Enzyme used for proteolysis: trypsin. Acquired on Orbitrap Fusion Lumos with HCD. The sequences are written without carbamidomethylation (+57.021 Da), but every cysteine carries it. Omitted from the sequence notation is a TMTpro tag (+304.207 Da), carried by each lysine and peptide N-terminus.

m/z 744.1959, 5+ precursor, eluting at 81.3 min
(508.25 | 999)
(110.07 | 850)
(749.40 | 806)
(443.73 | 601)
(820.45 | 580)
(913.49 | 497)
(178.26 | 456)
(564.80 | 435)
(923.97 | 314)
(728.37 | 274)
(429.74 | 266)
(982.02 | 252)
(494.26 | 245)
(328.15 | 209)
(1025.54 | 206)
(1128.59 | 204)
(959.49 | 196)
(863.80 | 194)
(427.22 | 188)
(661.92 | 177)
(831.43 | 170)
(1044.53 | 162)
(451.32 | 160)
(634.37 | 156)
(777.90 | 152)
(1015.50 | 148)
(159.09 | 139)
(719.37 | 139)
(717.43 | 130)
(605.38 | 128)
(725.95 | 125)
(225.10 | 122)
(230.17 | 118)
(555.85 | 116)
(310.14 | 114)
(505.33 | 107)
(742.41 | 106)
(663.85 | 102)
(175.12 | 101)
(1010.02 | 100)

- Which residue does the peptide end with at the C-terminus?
  Arginine, R.

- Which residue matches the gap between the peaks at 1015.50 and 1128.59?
  Subtraction gives 113.09, which matches the residue mass of leucine or isoleucine (L/I) (113.08).

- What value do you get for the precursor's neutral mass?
  Computed: 3715.943 Da. Method: (m/z − 1.00728) × 5.

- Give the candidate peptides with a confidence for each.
  TVEDHELPTEVLSHWGVEEDNKLYLR (confidence 0.99)

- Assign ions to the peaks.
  [(175.12, "y1"), (555.85, "y6(2+)"), (742.41, "y9(2+)"), (820.45, "y11(2+)"), (913.49, "y12(2+)"), (982.02, "y13(2+)"), (1025.54, "y14(2+)"), (863.80, "y19(3+)"), (505.33, "b2"), (634.37, "b3"), (749.40, "b4"), (443.73, "b5(2+)"), (1015.50, "b6"), (508.25, "b6(2+)"), (1128.59, "b7"), (564.80, "b7(2+)"), (663.85, "b9(2+)"), (728.37, "b10(2+)"), (777.90, "b11(2+)"), (719.37, "b10-H2O(2+)"), (225.10, "internal SH"), (310.14, "internal PTE-H2O"), (328.15, "internal PTE"), (427.22, "internal PTEV"), (110.07, "H immonium"), (159.09, "W immonium")]

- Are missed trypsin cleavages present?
  The number of missed sites is 1: after K22.

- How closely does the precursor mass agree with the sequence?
  Theory gives m/z 744.1941; the error is then +2.4 ppm.

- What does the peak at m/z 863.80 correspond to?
  Assignment for m/z 863.80: y19(3+), i.e. the last 19 residues (PTEVLSHWGVEEDNKLYLR), charge 3+.

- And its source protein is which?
  Growth factor receptor-bound protein 14 (Grb14, Q9JLM9), residues 161 to 186.